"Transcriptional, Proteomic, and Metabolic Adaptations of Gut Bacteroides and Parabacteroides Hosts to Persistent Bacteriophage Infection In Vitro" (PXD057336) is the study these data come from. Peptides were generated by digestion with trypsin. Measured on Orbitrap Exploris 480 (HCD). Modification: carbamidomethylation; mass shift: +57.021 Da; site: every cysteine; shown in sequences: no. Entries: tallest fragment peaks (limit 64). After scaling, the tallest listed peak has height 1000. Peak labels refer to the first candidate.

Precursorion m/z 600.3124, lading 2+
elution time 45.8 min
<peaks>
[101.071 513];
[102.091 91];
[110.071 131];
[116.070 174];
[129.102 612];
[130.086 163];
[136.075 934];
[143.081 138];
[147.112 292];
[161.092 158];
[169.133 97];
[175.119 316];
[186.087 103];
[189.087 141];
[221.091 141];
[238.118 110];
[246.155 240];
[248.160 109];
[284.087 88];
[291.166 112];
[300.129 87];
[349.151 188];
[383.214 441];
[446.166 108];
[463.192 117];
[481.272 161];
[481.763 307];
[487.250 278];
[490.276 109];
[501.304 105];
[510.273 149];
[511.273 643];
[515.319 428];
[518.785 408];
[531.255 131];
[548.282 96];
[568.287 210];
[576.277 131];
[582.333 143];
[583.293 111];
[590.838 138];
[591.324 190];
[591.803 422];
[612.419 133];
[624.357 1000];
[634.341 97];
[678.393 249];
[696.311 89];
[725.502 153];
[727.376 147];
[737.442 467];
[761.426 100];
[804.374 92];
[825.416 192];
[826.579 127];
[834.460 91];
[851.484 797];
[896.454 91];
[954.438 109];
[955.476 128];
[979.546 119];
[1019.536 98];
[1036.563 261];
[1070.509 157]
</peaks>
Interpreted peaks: 175.12 y1 +R, 246.16 y2 +A, 383.21 y3 +H, 511.27 y4 +Q, 624.36 y5 +L, 737.44 y6 +L, 851.48 y7 +N, 979.55 y8 +Q, 490.28 y8 2+, 1036.56 y9 +G, 518.79 y9 2+, 221.09 b2 +YG, 349.15 b3 +Q, 463.19 b4 +N, 576.28 b5 +L, 834.46 y7-NH3, 481.76 y8-NH3 2+, 1019.54 y9-NH3, 510.27 y9-NH3 2+, 446.17 b4-NH3, 548.28 a5, 591.80 p-NH3 2+, 186.09 internal-GQ, 300.13 internal-GQN, 101.07 imm. Q, 110.07 imm. H, 136.08 imm. Y
Assignment: YGQNLLQHAR, probability 90%
Mods: none
Intensity explained: 58%
Precursor neutral mass: 1198.610 Da
Peptide ends: one end was not made by the enzyme